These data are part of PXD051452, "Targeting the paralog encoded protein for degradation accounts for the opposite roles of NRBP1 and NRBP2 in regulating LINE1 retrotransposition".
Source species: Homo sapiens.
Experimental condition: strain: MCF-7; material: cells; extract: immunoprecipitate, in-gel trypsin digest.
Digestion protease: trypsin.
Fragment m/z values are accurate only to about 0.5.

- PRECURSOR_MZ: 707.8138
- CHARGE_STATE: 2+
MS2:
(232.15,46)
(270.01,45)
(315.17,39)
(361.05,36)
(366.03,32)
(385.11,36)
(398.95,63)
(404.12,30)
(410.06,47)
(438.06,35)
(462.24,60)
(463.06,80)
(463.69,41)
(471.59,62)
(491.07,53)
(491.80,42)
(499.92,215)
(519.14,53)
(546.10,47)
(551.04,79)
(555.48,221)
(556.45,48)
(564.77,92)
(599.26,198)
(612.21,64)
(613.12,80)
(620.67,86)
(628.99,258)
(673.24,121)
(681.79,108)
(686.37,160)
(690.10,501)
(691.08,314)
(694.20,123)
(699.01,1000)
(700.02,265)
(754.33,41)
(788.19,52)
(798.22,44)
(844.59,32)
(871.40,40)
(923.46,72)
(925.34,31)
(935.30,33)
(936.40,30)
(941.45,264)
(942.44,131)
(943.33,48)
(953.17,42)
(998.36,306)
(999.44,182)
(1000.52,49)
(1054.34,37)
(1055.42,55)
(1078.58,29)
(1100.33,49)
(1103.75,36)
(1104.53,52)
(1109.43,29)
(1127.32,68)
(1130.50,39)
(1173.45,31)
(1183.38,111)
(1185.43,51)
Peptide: GTEEGPGTSHTEGR
Assignment confidence: firm, 99%
Modifications: none; Formula: C55H87N19O25; Intensity explained: 55%; Cleavages seen: 10 of 13; Protein: Tight junction-associated protein 1 (TJAP1, Q5JTD0); Organism: Homo sapiens; Order taken from the database: G1-T2, P6-T8
Peak annotations: 699.01 -> p-H2O^2 | 998.36 -> y10 | 941.45 -> y9 | 628.99 -> y12^2 | 555.48 -> y11-H2O^2 | 499.92 -> y10^2 | 599.26 -> y5 | 999.44 -> y10 M+1 | 686.37 -> y6 | 942.44 -> y9 M+1 | 1183.38 -> b12 | 620.67 -> b13^2 | 923.46 -> y9-H2O | 1127.32 -> y11 | 398.95 -> b4-H2O | 462.24 -> y4 | 232.15 -> y2 | 270.01 -> b3-H2O | 798.22 -> b9-H2O | 1054.34 -> b11 | 361.05 -> y3 | 935.30 -> b10-H2O | 925.34 -> a10 | 1109.43 -> y11-H2O